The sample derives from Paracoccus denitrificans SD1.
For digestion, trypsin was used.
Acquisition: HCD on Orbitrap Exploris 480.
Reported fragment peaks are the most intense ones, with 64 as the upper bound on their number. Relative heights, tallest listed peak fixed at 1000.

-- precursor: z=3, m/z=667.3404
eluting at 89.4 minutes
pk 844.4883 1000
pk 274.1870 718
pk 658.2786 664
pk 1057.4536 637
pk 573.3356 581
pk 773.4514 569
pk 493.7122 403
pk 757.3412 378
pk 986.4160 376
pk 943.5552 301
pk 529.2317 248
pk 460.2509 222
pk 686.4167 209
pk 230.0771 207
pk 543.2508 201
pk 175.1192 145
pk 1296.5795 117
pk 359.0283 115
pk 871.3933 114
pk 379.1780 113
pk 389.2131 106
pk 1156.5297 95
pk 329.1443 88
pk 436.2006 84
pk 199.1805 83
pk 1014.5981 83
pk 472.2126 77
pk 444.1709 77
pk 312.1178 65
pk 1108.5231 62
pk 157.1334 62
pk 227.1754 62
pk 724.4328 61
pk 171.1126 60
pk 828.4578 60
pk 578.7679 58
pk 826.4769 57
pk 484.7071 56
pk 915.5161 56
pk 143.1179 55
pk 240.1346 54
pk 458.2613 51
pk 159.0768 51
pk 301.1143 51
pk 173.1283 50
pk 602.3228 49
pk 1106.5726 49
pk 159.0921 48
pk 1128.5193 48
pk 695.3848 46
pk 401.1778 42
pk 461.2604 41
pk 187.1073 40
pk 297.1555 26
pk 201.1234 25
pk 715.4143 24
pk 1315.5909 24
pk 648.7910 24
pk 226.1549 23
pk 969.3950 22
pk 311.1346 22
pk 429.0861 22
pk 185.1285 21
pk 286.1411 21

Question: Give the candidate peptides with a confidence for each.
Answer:
1. REDAADVNDAVASIIADVR, 0.99

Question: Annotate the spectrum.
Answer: y8 at 844.4883, y2 at 274.1870, b6 at 658.2786, b10 at 1057.4536, y5 at 573.3356, y7 at 773.4514, b9++ at 493.7122, b7 at 757.3412, b9 at 986.4160, y9 at 943.5552, b10++ at 529.2317, y4 at 460.2509, y6 at 686.4167, internal ND at 230.0771, b5 at 543.2508, y1 at 175.1192, b13-H2O at 1296.5795, b8 at 871.3933, b7++ at 379.1780, y3 at 389.2131, b11 at 1156.5297, internal DVN at 329.1443, b8++ at 436.2006, internal II-CO at 199.1805, y10 at 1014.5981, b4 at 472.2126, internal DVND at 444.1709, internal IA-CO at 157.1334, internal II at 227.1754, internal AV at 171.1126, b11++ at 578.7679, y8-H2O at 826.4769, b9-H2O++ at 484.7071, internal AV-CO at 143.1179, internal AS at 159.0768, internal NDA at 301.1143, internal SI-CO at 173.1283, b3 at 401.1778, internal SI at 201.1234, b13-H2O++ at 648.7910, b9-NH3 at 969.3950, internal IA at 185.1285, internal ADV at 286.1411

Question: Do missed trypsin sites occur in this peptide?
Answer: Number missed: 1, directly after R1.

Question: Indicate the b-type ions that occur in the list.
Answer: b3, b4, b5, b6, b7, b8, b9, b10 and b11.

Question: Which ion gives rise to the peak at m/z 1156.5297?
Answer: m/z 1156.5297 is assigned as b11, that is, the first 11 residues (REDAADVNDAV), charge 1+.

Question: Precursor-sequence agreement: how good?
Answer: We calculate m/z 667.3396, so the error is +1.2 ppm.